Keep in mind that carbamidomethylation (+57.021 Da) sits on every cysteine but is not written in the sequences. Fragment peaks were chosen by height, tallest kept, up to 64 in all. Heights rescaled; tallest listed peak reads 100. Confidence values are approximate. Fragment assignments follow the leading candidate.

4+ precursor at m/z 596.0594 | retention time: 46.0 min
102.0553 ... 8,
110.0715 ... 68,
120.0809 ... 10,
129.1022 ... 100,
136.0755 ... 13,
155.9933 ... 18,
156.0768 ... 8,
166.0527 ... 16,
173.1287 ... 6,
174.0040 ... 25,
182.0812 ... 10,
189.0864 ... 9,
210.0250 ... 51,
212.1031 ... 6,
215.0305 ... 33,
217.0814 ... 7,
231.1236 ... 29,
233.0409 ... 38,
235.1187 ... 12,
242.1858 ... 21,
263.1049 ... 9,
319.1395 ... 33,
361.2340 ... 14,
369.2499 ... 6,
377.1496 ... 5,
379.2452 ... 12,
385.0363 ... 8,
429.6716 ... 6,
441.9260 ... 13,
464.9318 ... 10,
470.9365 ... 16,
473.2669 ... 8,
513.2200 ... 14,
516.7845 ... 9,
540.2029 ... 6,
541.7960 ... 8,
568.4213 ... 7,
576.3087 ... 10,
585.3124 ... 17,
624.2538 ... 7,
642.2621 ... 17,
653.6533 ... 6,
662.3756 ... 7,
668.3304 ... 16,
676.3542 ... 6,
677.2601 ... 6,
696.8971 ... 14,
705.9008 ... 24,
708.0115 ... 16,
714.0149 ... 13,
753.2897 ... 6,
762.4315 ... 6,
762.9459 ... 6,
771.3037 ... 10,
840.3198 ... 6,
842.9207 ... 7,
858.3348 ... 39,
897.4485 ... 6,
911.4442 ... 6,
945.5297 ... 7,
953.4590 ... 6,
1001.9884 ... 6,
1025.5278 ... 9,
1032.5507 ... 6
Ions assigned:
182.08 y1 +Y
319.14 y2 +H
513.22 y4 +GH
642.26 y5 +E
771.30 y6 +E
858.33 y7 +S
429.67 y7++
953.46 y16++
1001.99 y17++ +P
668.33 y17+++
714.01 y18+++ +H
242.19 b2 +LK
379.25 b3 +H
441.93 b11+++
705.90 b12++ +S
470.94 b12+++
624.25 y5-H2O
753.29 y6-H2O
377.15 y6-H2O++
840.32 y7-H2O
361.23 b3-H2O
696.90 b12-H2O++
189.09 SE-CO internal
212.10 PN internal
217.08 SE internal
235.12 HP internal
102.06 E immonium
110.07 H immonium
136.08 Y immonium
Match: LKHPNIVRLHDSISEEGHHY
Confidence in the match: 0.99
Molecular formula: C105H161N33O31
Precursor error: +2.0 ppm
Matched intensity: 45%
Protein: Calcium/calmodulin-dependent protein kinase type II subunit alpha (CAMK2A, Q9UQM7)
Position in protein: 67-86
Taxon: Homo sapiens
Observed mass: 2380.208 Da
Order not shown by the fragments: L1-K2, N5-D11, G17-H18

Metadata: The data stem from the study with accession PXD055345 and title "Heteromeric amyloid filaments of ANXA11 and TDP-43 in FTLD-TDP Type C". The sample material stems from Homo sapiens. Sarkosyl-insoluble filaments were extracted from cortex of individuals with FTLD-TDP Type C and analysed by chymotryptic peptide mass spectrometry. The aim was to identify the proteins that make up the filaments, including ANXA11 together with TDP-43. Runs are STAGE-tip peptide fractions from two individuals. Experimental condition: material: prefrontal cortex, sarkosyl-insoluble filament extract; clinical group: FTLD-TDP type C; extract: sarkosyl-insoluble, chymotrypsin digest; fraction: 3. Cleavage enzyme: chymotrypsin. Fragmentation by HCD; spectra measured on Q Exactive Plus.